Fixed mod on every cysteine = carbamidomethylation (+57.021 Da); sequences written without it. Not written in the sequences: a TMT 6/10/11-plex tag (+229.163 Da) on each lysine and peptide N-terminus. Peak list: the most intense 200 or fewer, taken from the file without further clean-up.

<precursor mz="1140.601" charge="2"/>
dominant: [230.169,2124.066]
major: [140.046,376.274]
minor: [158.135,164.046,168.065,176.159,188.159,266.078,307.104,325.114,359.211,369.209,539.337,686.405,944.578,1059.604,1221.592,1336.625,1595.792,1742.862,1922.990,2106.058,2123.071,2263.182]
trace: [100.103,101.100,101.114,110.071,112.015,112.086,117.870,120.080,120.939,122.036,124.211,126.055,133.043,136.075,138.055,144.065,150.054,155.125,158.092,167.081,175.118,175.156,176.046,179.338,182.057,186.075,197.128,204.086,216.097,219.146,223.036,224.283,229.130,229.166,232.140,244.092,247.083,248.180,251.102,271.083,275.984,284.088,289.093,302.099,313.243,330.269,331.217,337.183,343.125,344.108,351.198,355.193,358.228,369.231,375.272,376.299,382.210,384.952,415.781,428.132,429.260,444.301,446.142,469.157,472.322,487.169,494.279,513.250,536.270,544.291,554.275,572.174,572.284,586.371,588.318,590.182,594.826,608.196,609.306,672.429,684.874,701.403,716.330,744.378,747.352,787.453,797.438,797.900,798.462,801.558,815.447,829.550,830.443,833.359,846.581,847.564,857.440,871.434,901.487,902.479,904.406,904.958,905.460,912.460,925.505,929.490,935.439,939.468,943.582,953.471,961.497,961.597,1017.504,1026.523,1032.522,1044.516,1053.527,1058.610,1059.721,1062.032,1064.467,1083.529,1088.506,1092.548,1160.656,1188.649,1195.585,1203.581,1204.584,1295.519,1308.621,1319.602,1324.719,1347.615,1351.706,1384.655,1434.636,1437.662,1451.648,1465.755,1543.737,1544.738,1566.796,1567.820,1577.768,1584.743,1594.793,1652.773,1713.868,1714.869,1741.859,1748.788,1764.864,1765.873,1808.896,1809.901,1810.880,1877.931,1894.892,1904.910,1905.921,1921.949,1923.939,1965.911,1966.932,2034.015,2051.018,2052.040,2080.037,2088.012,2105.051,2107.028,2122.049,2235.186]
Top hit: EIKDDEYNEFYK
Confidence in the match: confident, 99%
Mods: only the fixed ones
Theoretical neutral mass: 2279.1930 Da
Source protein: Histidine kinase/HSP90-like ATPase domain-containing protein (NEMVEDRAFT_v1g181671, A7RT97)
Protein positions: 366-377
Species: Nematostella vectensis
Annotated peaks: 376.274 (y1), 539.337 (y2), 686.405 (y3), 815.447 (y4), 929.490 (y5), 1092.548 (y6), 1221.592 (y7), 1336.625 (y8), 1451.648 (y9), 1808.896 (y10), 904.958 (y10++), 961.497 (y11++), 359.211 (b1), 829.550 (b3), 944.578 (b4), 1059.604 (b5), 1188.649 (b6), 594.826 (b6++), 1351.706 (b7), 1465.755 (b8), 1594.793 (b9), 797.900 (b9++), 1741.859 (b10), 871.434 (b10++), 1904.910 (b11), 797.438 (y4-H2O), 912.460 (y5-NH3), 1203.581 (y7-H2O), 1319.602 (y8-NH3), 1577.768 (b9-NH3), 331.217 (a1), 444.301 (a2), 801.558 (a3), 1160.656 (a6), 1566.796 (a9), 1713.868 (a10), 586.371 (int. IKD), 588.318 (int. KDD), 701.403 (int. IKDD), 120.080 (immonium F), 136.075 (immonium Y), 230.169 (intact tag), 1714.869 (a10 iso1)

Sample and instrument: The sample analysed here came from Nematostella vectensis. Conditions of this sample: material: decellularized mesoglea (extracellular matrix). Proteins were digested with trypsin. Measurements were performed with Q Exactive as the instrument.